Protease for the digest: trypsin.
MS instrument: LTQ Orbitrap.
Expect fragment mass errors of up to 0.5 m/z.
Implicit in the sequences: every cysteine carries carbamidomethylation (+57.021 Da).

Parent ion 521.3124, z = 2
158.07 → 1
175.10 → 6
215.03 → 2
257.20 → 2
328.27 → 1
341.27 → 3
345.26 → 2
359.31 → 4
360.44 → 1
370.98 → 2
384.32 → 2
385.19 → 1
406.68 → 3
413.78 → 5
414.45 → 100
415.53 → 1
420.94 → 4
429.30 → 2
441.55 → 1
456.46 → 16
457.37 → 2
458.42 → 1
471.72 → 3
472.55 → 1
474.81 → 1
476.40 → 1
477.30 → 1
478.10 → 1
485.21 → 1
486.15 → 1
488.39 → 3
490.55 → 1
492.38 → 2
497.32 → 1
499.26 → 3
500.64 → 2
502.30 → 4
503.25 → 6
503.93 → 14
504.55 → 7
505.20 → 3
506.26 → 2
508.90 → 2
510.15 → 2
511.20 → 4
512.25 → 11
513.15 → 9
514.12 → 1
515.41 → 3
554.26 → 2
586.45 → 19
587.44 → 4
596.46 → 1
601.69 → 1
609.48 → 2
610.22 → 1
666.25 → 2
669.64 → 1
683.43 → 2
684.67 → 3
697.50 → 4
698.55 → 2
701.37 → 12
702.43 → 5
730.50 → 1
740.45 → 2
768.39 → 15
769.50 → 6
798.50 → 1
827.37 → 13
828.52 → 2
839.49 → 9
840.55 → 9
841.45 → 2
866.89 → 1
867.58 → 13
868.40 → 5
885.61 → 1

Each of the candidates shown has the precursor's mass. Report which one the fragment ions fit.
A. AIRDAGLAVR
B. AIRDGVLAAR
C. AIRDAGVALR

A. b and y ion matches: 14 for A, 10 for B and 12 for C.

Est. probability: 99%
Matched peaks: {"586.45": "y6", "456.46": "b4", "768.39": "b8", "867.58": "b9", "701.37": "y7", "512.25": "precursor-H2O 2+", "840.55": "y8-NH3", "839.49": "y8-H2O or a9", "175.10": "y1", "769.50": "b8 iso1", "868.40": "b9 iso1", "702.43": "y7 iso1", "587.44": "y6 iso1", "697.50": "b7", "515.41": "y5", "341.27": "b3", "841.45": "y8-NH3 iso1", "683.43": "y7-H2O", "457.37": "b4 iso1", "698.55": "b7 iso1"}